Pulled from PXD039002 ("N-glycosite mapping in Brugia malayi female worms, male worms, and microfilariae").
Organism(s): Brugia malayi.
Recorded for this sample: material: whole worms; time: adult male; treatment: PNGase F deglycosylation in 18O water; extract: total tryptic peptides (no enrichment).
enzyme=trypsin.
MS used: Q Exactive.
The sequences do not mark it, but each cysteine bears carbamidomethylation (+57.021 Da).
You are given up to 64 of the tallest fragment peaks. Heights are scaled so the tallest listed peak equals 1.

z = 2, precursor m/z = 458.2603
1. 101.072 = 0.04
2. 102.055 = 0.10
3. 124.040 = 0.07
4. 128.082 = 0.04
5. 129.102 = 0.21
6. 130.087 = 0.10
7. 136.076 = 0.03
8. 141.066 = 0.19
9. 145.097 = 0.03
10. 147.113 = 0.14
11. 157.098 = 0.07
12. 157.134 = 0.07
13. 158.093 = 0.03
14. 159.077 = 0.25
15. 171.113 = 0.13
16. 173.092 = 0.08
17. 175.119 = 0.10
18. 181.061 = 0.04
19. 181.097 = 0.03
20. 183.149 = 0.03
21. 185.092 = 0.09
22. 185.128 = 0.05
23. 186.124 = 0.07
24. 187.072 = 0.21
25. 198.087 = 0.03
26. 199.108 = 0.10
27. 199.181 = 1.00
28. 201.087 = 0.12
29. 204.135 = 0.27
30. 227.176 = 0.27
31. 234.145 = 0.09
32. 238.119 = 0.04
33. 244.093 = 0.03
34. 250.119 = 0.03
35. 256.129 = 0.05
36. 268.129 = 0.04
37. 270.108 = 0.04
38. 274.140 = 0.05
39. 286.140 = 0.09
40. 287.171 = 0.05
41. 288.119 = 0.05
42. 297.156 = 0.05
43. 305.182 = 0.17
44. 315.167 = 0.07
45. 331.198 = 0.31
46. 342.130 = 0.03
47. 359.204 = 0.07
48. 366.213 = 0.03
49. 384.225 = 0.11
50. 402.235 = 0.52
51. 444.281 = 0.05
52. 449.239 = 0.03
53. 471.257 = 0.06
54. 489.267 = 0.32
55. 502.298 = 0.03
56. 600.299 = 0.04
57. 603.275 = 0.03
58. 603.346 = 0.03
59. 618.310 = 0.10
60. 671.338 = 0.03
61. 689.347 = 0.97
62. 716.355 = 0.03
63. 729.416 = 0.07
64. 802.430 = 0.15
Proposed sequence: IIAESPTGK
Certainty: 99%
Mods: none | Intensity explained: 79% | Protein's organism: Brugia malayi
Interpreted peaks:
1. 101.072 = 0.04 = none
2. 102.055 = 0.10 = imm. E
3. 124.040 = 0.07 = none
4. 128.082 = 0.04 = none
5. 129.102 = 0.21 = y1-H2O
6. 130.087 = 0.10 = y1-NH3
7. 136.076 = 0.03 = none
8. 141.066 = 0.19 = int(TG-H2O)
9. 145.097 = 0.03 = none
10. 147.113 = 0.14 = y1
11. 157.098 = 0.07 = int(SP-CO)
12. 157.134 = 0.07 = int(IA-CO)
13. 158.093 = 0.03 = none
14. 159.077 = 0.25 = int(TG)
15. 171.113 = 0.13 = int(PT-CO)
16. 173.092 = 0.08 = int(AE-CO)
17. 175.119 = 0.10 = none
18. 181.061 = 0.04 = none
19. 181.097 = 0.03 = int(PT-H2O)
20. 183.149 = 0.03 = none
21. 185.092 = 0.09 = int(SP)
22. 185.128 = 0.05 = int(IA)
23. 186.124 = 0.07 = y2-H2O
24. 187.072 = 0.21 = none
25. 198.087 = 0.03 = none
26. 199.108 = 0.10 = int(PT)
27. 199.181 = 1.00 = a2
28. 201.087 = 0.12 = int(AE)
29. 204.135 = 0.27 = y2
30. 227.176 = 0.27 = b2
31. 234.145 = 0.09 = none
32. 238.119 = 0.04 = int(PTG-H2O)
33. 244.093 = 0.03 = none
34. 250.119 = 0.03 = none
35. 256.129 = 0.05 = int(PTG)
36. 268.129 = 0.04 = int(SPT-H2O)
37. 270.108 = 0.04 = int(AES-H2O)
38. 274.140 = 0.05 = none
39. 286.140 = 0.09 = int(SPT)
40. 287.171 = 0.05 = y3-H2O
41. 288.119 = 0.05 = int(AES)
42. 297.156 = 0.05 = none
43. 305.182 = 0.17 = y3
44. 315.167 = 0.07 = none
45. 331.198 = 0.31 = none
46. 342.130 = 0.03 = none
47. 359.204 = 0.07 = none
48. 366.213 = 0.03 = none
49. 384.225 = 0.11 = y4-H2O
50. 402.235 = 0.52 = y4
51. 444.281 = 0.05 = none
52. 449.239 = 0.03 = none
53. 471.257 = 0.06 = y5-H2O
54. 489.267 = 0.32 = y5
55. 502.298 = 0.03 = none
56. 600.299 = 0.04 = y6-H2O
57. 603.275 = 0.03 = none
58. 603.346 = 0.03 = none
59. 618.310 = 0.10 = y6
60. 671.338 = 0.03 = y7-H2O
61. 689.347 = 0.97 = y7
62. 716.355 = 0.03 = none
63. 729.416 = 0.07 = none
64. 802.430 = 0.15 = y8
Likely co-fragmented peptide: GEGEVIPSK [z=2] - 187.072 [b2], 234.145 [y2], 244.093 [b3], 331.198 [y3], 444.281 [y4], 729.416 [y7]